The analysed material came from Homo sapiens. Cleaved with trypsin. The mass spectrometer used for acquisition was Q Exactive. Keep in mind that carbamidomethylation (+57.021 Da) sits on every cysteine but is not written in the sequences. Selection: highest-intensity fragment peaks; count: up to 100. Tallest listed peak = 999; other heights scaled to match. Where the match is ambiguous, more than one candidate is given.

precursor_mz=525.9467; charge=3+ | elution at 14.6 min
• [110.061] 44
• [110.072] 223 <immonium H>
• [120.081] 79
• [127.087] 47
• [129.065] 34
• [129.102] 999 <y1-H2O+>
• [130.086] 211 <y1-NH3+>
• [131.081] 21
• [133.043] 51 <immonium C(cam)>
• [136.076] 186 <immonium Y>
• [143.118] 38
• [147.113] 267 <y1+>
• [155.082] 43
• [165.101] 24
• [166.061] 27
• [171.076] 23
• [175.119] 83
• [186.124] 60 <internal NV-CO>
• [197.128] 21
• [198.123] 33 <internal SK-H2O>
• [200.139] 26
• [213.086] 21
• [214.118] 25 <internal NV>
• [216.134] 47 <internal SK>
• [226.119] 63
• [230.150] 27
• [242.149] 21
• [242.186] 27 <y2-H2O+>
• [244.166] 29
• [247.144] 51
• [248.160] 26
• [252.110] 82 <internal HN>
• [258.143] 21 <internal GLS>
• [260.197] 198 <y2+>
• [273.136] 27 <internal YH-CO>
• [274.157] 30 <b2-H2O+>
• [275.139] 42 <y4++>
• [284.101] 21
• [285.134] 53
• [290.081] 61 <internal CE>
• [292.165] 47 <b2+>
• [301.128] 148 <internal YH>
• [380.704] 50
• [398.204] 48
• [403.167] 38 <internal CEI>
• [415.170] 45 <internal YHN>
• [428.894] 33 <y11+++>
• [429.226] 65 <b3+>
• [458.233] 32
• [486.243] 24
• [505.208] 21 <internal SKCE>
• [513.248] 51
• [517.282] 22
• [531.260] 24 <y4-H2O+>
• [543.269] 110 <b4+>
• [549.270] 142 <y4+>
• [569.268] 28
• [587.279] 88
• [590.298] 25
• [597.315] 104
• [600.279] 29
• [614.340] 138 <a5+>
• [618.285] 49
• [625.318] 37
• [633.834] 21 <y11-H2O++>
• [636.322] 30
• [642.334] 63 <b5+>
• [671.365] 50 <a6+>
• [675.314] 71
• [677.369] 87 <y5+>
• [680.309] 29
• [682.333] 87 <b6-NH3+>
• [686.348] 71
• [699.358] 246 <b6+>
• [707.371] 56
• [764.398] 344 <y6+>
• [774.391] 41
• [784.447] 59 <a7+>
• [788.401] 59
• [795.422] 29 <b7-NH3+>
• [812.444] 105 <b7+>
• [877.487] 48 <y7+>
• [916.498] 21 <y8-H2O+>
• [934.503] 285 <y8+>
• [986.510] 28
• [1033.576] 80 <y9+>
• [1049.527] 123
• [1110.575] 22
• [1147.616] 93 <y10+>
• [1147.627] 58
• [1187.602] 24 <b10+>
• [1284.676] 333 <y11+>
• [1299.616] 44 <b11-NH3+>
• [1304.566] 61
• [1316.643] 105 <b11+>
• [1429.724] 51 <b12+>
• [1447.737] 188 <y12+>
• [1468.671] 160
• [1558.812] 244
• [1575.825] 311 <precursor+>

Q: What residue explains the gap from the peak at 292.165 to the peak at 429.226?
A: The spacing comes out at 137.061. That corresponds to histidine (H), residue mass 137.059.

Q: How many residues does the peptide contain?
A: The peptide has 13 residues.

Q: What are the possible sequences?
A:
* KYHNVGLSKCEIK	confident, 99%